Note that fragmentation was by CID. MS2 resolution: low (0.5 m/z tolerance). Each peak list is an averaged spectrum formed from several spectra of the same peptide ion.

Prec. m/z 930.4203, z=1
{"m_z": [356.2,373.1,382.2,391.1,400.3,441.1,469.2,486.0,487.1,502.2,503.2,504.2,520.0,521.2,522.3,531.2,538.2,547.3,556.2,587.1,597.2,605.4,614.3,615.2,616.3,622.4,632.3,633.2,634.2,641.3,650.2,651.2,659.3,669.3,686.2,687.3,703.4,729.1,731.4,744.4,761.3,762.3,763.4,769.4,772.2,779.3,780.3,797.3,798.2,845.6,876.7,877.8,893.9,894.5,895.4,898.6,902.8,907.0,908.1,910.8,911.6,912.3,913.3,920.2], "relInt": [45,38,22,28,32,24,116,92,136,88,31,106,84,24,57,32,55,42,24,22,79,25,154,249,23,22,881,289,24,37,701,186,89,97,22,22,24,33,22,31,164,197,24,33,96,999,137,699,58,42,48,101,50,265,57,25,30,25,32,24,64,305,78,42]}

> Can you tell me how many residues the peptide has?
Length: 8 residues.

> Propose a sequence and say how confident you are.
#1 GTLQSYFD (near certain)

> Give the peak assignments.
469.2,b5-H2O
487.1,b5
632.3,b6-H2O
633.2,b6-H2O isotope
650.2,b6
651.2,b6 isotope
659.3,y5
772.2,y6
779.3,b7-H2O
780.3,b7-H2O isotope
797.3,b7
798.2,b7 isotope
912.3,precursor-H2O

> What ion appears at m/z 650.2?
Ion: b6. m/z: 650.2. Corresponds to the first 6 residues (GTLQSY), charge 1+.

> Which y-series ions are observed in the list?
y5 and y6.

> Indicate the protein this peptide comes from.
Glycine amidinotransferase, mitochondrial (Gatm, P50442), residues 416 to 423.